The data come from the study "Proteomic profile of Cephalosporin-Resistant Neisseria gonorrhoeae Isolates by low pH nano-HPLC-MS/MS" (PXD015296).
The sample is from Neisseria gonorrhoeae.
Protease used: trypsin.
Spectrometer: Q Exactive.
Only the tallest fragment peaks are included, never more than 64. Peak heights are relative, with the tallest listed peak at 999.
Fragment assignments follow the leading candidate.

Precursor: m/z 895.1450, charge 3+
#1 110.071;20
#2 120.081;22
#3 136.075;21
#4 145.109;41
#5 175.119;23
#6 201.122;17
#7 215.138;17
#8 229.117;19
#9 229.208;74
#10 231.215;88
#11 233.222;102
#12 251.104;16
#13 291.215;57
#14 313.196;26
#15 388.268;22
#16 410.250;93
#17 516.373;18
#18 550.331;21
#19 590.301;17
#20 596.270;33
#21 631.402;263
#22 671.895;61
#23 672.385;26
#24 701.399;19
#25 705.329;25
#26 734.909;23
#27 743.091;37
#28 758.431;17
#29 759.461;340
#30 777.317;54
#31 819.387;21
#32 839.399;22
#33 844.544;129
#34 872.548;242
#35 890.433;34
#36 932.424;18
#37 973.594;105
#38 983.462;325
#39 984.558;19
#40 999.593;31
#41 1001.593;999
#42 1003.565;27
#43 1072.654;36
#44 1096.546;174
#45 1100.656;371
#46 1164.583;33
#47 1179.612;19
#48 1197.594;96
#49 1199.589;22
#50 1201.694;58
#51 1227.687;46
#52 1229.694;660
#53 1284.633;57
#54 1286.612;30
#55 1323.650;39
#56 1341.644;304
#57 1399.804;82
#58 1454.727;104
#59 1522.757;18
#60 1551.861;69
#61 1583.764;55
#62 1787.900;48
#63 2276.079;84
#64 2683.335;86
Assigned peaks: 251.104 y2 +TM, 596.270 y5 +PTF, 839.399 y7 +SR, 983.462 y9 +SG, 1096.546 y10 +I, 1197.594 y11 +T, 1284.633 y12 +S, 1341.644 y13 +G, 1454.727 y14 +L, 1583.764 y15 +E, 516.373 b2 +[iTRAQ4plex]-VK[iTRAQ4plex], 631.402 b3 +D, 759.461 b4 +Q, 872.548 b5 +I, 1001.593 b6 +E, 1100.656 b7 +V, 1229.694 b8 +E, 671.895 b9^2+ +L, 1399.804 b10 +G, 590.301 y11-H2O^2+, 1323.650 y13-H2O, 984.558 b6-NH3, 734.909 b11-H2O^2+, 844.544 a5, 973.594 a6, 1072.654 a7, 201.122 IS internal, 215.138 TI internal, 229.117 EV internal, 120.081 imm F, 145.109 whole tag
Peptide call: [iTRAQ4plex]-VK[iTRAQ4plex]DQIEVELGSTISGSRPTFTM (confidence 99%)
Calculated monoisotopic mass: 2682.4142 Da | Precursor error: -0.4 ppm | Bonds covered: 15 of 21 | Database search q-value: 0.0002 | Measured neutral mass: 2682.413 Da | Order not fixed by the main ion series: V1-K2, S14-G15, S16-R17, P18-F20, T21-M22